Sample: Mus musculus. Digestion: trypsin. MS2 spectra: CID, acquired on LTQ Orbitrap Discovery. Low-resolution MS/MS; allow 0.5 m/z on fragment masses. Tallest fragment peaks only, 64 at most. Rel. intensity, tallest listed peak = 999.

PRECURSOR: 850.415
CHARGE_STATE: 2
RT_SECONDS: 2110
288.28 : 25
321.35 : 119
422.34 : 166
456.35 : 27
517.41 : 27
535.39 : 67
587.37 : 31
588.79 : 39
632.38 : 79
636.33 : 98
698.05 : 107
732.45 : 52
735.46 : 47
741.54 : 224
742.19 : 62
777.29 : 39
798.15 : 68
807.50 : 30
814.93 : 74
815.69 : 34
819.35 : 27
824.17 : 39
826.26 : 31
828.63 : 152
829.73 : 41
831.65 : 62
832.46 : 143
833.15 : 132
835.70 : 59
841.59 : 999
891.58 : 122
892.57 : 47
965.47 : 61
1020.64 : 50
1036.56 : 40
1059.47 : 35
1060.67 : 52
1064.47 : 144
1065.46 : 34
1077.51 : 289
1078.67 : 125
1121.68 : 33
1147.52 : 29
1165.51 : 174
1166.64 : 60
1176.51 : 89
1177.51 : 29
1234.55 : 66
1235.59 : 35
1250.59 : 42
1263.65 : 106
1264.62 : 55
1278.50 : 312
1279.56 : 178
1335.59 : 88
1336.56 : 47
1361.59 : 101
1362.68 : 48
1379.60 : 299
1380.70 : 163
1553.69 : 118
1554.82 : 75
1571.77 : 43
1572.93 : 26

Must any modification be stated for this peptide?
Yes, this peptide has propionamide on C14.

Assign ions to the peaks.
mz,ion
422.34,y3
535.39,y4
636.33,y5
735.46,y6
891.58,y7
1020.64,y8
1077.51,y9
1176.51,y10
588.79,y10^2
1263.65,y11
632.38,y11^2
698.05,y12^2
741.54,y13^2
965.47,b9
1064.47,b10
1165.51,b11
1278.50,b12
1379.60,b13
1553.69,b14
1059.47,y9-H2O
1147.52,b11-H2O
1361.59,b13-H2O
1036.56,a10
1250.59,a12
841.59,parent-H2O^2
892.57,y7 isotope
1065.46,b10 isotope
1078.67,y9 isotope
1166.64,b11 isotope
1177.51,y10 isotope
1264.62,y11 isotope
1279.56,b12 isotope
1380.70,b13 isotope
1554.82,b14 isotope

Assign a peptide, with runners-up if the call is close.
SMSMSVGERVTLTC[Propionamide]K
Reliability: strong